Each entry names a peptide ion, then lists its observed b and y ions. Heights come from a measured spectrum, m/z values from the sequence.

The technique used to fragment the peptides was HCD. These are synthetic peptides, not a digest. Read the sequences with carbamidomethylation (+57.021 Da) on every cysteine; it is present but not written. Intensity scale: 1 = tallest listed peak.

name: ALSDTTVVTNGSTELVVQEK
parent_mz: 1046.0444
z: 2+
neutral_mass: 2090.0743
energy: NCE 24
# 质荷比	相对强度	归属
147.113	0.019	y1
185.128	0.039	b2
272.160	0.023	b3
276.155	0.105	y2
387.187	0.119	b4
404.214	0.243	y3
488.235	0.111	b5
503.282	0.379	y4
589.283	0.095	b6
602.351	0.143	y5
688.351	0.256	b7
715.435	0.082	y6
787.420	0.156	b8
844.477	0.049	y7
888.467	0.064	b9
945.525	0.060	y8
953.984	0.024	y18(2+)
1002.510	0.019	b10
1032.557	0.077	y9
1059.532	0.030	b11
1089.579	0.315	y10
1203.622	0.312	y11
1304.669	0.932	y12
1376.654	0.024	b14
1403.738	1.000	y13
1489.738	0.021	b15
1502.806	0.236	y14
1588.807	0.036	b16
1603.854	0.100	y15
1704.901	0.041	y16
END

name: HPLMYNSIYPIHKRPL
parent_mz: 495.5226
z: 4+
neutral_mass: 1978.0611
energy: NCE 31
# 质荷比	相对强度	归属
132.102	0.203	y1
229.155	0.061	y2
235.119	0.167	b2
325.708	0.082	y5(2+)
348.203	0.165	b3
382.250	0.058	y6(2+)
385.256	0.036	y3
430.777	0.481	y7(2+)
479.243	0.447	b4
512.309	1.000	y8(2+)
568.851	0.113	y9(2+)
612.367	0.327	y10(2+)
642.307	0.160	b5
650.410	0.185	y5
669.388	0.254	y11(2+)
756.350	0.072	b6
763.494	0.048	y6
860.547	0.255	y7
1023.610	0.039	y8
END

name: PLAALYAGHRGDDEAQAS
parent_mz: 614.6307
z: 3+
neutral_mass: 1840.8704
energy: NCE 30
# 质荷比	相对强度	归属
106.050	0.101	y1
177.087	0.425	y2
211.144	0.422	b2
282.181	0.345	b3
305.146	0.040	y3
353.218	0.337	b4
376.183	0.012	y4
466.302	0.202	b5
525.796	0.039	b10(2+)
611.820	0.060	b12(2+)
629.366	0.089	b6
669.333	0.370	b13(2+)
700.403	0.057	b7
733.855	0.839	b14(2+)
745.337	0.012	y14(2+)
769.373	1.000	b15(2+)
816.374	0.083	y16(2+)
833.403	0.466	b16(2+)
868.921	0.031	b17(2+)
872.916	0.023	y17(2+)
894.483	0.018	b9
948.402	0.019	y9
1142.482	0.021	y11
1213.519	0.023	y12
1337.660	0.013	b13
1376.583	0.011	y13
1537.739	0.028	b15
END

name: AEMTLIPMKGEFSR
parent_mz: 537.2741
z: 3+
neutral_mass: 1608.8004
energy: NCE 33
# 质荷比	相对强度	归属
175.119	0.049	y1
201.087	0.539	b2
262.151	0.012	y2
332.127	0.025	b3
362.193	0.063	y6(2+)
409.219	0.048	y3
427.713	0.047	y7(2+)
433.175	0.019	b4
476.239	1.000	y8(2+)
532.781	0.223	y9(2+)
546.259	0.011	b5
589.324	0.050	y10(2+)
595.283	0.212	y5
639.847	0.175	y11(2+)
705.368	0.192	y12(2+)
723.378	0.166	y6
756.396	0.005	b7
769.889	0.014	y13(2+)
854.419	0.087	y7
951.472	0.994	y8
1064.556	0.056	y9
1177.640	0.021	y10
END

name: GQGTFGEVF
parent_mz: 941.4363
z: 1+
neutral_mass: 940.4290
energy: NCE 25
# 质荷比	相对强度	归属
166.086	0.018	y1
186.087	0.068	b2
243.109	0.045	b3
265.155	0.084	y2
344.156	0.121	b4
394.197	0.024	y3
451.219	0.043	y4
491.225	0.254	b5
548.246	0.129	b6
598.287	0.290	y5
677.289	0.572	b7
699.335	0.069	y6
756.356	0.202	y7
776.357	1.000	b8
884.415	0.018	y8
END

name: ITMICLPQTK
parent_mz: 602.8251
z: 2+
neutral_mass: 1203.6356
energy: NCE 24
# 质荷比	相对强度	归属
147.113	0.133	y1
215.139	0.613	b2
248.160	0.094	y2
346.180	0.255	b3
430.239	0.136	y7(2+)
459.264	0.085	b4
473.272	0.548	y4
495.759	0.485	y8(2+)
546.283	0.178	y9(2+)
586.356	0.214	y5
732.378	0.111	b6
746.387	1.000	y6
859.471	0.683	y7
990.511	0.853	y8
1091.559	0.317	y9
END

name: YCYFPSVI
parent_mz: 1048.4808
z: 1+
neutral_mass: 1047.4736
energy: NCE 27
# 质荷比	相对强度	归属
231.170	0.103	y2
318.202	0.039	y3
324.101	0.603	b2
415.255	1.000	y4
487.165	0.669	b3
562.324	0.220	y5
634.233	0.137	b4
725.387	0.020	y6
731.286	0.035	b5
818.318	0.031	b6
917.386	0.056	b7
END

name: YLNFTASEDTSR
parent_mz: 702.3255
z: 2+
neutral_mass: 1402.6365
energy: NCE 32
# 质荷比	相对强度	归属
175.119	0.072	y1
262.151	0.033	y2
277.155	0.391	b2
363.199	0.216	y3
391.198	0.303	b3
478.226	0.112	y4
538.266	0.022	b4
607.268	0.104	y5
639.314	0.023	b5
694.300	0.466	y6
765.337	0.789	y7
866.385	1.000	y8
1013.453	0.520	y9
1127.496	0.930	y10
1240.580	0.077	y11
END